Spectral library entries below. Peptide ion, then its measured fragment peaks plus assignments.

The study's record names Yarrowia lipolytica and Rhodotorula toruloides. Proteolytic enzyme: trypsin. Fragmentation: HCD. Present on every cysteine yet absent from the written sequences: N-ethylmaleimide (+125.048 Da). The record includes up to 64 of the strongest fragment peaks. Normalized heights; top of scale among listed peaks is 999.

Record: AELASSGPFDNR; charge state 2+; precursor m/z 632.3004
110.070 / 83; 113.633 / 81; 135.763 / 71; 147.113 / 83; 147.132 / 81; 173.091 / 133 [a2]; 178.302 / 74; 178.312 / 141;
197.852 / 88; 201.085 / 417 [b2]; 215.137 / 111; 225.125 / 106; 282.214 / 102; 289.162 / 141 [y2]; 314.170 / 352 [b3]; 523.255 / 121 [y10-H2O^2];
599.717 / 150; 614.308 / 133; 622.816 / 159; 648.311 / 247 [y5]; 705.330 / 381 [y6]; 792.361 / 420 [y7]; 879.393 / 999 [y8]; 950.429 / 555 [y9];
1022.515 / 173
Chance of being right: 0.99